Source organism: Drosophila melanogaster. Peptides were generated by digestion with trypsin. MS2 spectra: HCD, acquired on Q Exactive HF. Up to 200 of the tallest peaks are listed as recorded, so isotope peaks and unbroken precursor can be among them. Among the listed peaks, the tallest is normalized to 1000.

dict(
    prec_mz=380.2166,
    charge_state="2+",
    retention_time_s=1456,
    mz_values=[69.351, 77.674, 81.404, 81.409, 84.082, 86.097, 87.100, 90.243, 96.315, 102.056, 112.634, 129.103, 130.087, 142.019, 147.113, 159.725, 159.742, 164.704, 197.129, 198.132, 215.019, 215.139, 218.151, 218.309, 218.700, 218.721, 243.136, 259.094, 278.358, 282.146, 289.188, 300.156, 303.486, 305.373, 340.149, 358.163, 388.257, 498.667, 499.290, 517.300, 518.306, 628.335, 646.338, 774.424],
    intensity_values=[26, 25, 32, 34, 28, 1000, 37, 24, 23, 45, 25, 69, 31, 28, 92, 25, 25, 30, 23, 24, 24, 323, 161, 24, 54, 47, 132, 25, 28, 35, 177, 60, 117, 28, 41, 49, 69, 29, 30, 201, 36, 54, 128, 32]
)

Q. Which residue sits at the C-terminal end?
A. Lysine, i.e. K.

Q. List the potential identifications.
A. LEEVAAK [confident, 99%]

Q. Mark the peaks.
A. 147.113 is y1, 218.151 is y2, 289.188 is y3, 388.257 is y4, 517.300 is y5, 646.338 is y6, 243.136 is b2, 129.103 is y1-H2O, 130.087 is y1-NH3, 499.290 is y5-H2O, 628.335 is y6-H2O, 215.139 is a2, 259.094 is EE internal, 282.146 is EVA-H2O internal, 300.156 is EVA internal, 340.149 is EEV-H2O internal, 358.163 is EEV internal, 84.082 is immonium K-NH3, 86.097 is immonium L/I, 102.056 is immonium E, 87.100 is immonium L/I iso1, 518.306 is y5 iso1

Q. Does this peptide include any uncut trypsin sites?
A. None were missed.